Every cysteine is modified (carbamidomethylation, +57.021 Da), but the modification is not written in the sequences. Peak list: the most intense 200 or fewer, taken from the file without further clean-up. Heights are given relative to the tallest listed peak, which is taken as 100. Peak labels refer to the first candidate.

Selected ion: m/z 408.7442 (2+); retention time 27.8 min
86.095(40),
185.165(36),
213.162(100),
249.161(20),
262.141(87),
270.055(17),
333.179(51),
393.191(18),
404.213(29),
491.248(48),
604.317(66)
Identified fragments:
- imm. L/I, 86.095
- a2, 185.165
- b2, 213.162
- y2, 262.141
- y4, 491.248
Proposed peptide: IVIQTDK
Assignment confidence: very likely
Molecular formula: C36H65N9O12
Share of listed intensity explained: 61%
Source protein: Anaphylatoxin-like domain-containing protein (A0ABI7X0R5)
Position in protein: 162-168
Observed mass: 815.474 Da
Specificity: one end was not made by the enzyme
Residues whose order the peaks leave open: I1-V2, Q4-T5, D6-K7

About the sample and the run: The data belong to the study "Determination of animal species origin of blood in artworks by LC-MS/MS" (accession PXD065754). Recorded for this sample: extract: tryptic peptide digest. The protease here was trypsin. The data come from timsTOF HT.